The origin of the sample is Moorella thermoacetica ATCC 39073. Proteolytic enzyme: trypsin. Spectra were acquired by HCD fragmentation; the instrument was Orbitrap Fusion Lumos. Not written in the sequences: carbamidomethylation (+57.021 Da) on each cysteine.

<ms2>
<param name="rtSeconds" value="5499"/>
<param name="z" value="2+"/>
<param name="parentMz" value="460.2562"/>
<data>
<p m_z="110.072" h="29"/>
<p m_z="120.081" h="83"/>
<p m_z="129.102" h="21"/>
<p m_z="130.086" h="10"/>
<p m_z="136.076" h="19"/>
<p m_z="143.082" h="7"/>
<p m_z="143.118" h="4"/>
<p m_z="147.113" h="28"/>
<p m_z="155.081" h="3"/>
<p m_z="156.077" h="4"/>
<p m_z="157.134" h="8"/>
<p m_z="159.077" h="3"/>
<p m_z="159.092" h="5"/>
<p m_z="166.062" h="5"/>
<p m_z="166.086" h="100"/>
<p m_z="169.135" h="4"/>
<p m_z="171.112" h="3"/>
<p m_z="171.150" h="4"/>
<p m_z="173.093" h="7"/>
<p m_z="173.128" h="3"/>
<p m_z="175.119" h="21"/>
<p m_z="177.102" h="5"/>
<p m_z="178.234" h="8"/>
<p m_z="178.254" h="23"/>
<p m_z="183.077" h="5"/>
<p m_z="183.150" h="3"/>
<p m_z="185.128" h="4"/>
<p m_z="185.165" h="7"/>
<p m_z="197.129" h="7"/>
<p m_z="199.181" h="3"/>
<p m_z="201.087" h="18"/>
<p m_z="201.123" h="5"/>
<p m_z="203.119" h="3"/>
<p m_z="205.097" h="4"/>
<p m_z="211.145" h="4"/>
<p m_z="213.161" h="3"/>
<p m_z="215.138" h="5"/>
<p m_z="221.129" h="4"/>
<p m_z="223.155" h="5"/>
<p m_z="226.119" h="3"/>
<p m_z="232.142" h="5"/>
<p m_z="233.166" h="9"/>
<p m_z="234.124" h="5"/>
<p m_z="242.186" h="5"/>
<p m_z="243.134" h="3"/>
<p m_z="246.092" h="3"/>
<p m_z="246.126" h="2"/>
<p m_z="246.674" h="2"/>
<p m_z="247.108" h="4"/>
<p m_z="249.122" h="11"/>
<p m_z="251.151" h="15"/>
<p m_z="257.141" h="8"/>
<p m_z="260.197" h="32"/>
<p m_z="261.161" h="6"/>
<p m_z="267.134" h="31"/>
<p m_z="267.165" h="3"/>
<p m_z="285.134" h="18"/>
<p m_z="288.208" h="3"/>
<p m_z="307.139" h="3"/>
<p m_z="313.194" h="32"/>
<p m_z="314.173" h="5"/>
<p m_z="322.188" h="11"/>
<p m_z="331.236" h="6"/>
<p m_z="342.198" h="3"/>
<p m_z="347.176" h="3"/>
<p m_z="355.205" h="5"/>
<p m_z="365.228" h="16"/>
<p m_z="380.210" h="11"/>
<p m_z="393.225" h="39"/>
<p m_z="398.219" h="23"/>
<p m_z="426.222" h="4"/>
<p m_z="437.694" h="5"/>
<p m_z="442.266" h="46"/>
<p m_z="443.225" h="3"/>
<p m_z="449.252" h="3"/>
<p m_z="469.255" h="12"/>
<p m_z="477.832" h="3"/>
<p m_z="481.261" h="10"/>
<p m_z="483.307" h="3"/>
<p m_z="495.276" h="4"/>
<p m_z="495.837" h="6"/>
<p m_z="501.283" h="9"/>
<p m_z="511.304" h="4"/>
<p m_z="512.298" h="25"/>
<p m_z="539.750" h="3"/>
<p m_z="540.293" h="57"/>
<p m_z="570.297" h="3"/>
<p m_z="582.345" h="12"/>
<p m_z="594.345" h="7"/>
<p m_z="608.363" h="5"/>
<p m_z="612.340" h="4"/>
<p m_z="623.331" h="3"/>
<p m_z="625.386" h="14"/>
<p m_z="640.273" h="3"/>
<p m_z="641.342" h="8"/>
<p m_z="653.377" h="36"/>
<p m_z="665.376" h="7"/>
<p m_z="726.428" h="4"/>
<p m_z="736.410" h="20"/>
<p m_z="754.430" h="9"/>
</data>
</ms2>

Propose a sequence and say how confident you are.
AALHFLTF
Probability correct: 95%

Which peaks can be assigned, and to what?
110.072 = imm(H); 120.081 = imm(F); 143.082 = b2; 166.086 = y1; 249.122 = y2-H2O; 267.134 = y2; 322.188 = int(ALH); 365.228 = a4; 380.210 = y6-H2O^2; 393.225 = b4; 398.219 = int(LHF); 469.255 = int(ALHF); 511.304 = int(LHFL); 512.298 = a5; 540.293 = b5; 625.386 = a6; 653.377 = b6; 726.428 = a7; 736.410 = b7-H2O; 754.430 = b7

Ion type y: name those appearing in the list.
y1 and y2.